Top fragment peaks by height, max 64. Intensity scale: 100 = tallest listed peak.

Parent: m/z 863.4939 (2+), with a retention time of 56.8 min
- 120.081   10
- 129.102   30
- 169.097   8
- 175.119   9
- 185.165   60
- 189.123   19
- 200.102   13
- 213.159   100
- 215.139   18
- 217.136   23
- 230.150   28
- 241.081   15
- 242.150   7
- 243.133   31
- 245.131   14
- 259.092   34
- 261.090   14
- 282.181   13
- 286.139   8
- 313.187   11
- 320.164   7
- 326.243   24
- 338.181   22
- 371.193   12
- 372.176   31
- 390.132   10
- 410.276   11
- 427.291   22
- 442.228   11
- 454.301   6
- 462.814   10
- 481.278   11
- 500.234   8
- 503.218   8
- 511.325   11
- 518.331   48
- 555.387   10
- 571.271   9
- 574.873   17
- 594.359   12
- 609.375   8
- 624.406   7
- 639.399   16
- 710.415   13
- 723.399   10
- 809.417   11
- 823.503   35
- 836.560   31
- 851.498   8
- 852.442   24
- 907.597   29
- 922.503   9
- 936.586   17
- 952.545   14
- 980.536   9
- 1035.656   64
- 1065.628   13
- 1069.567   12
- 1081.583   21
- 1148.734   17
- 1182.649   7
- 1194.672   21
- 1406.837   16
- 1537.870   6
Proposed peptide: VLITKPAIAQLEEMLG
Est. probability: 99%
Other possibilities: none
Modifications: none
Chemical formula: C78H136N18O23S
Mass error: -0.8 ppm
Intensity explained: 69%
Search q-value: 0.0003
Measured neutral mass: 1724.973 Da
Stretches of unproven order: V1-L2, P6-I8, L15-G16
Annotation: {"int PA": 169.10, "a2": 185.17, "y2": 189.12, "int AQ": 200.10, "b2": 213.16, "int IT": 215.14, "int ML-CO": 217.14, "int TK": 230.15, "int EE-H2O": 241.08, "int QL": 242.15, "int LE": 243.13, "int ML": 245.13, "int EE": 259.09, "int EM": 261.09, "int PAI": 282.18, "int IAQ": 313.19, "y3": 320.16, "b3": 326.24, "int QLE": 371.19, "int LEE": 372.18, "int EEM": 390.13, "int KPAI": 410.28, "b4": 427.29, "int AQLE": 442.23, "b9++": 454.30, "int PAIAQ": 481.28, "int QLEE": 500.23, "int LEEM": 503.22, "b10++": 518.33, "b5": 555.39, "b11++": 574.87, "int PAIAQL": 594.36, "b12++": 639.40, "b8": 836.56, "b9": 907.60, "b10": 1035.66, "b11": 1148.73, "b14": 1537.87}

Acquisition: Peptides were produced with trypsin as the protease. Measured on Q Exactive.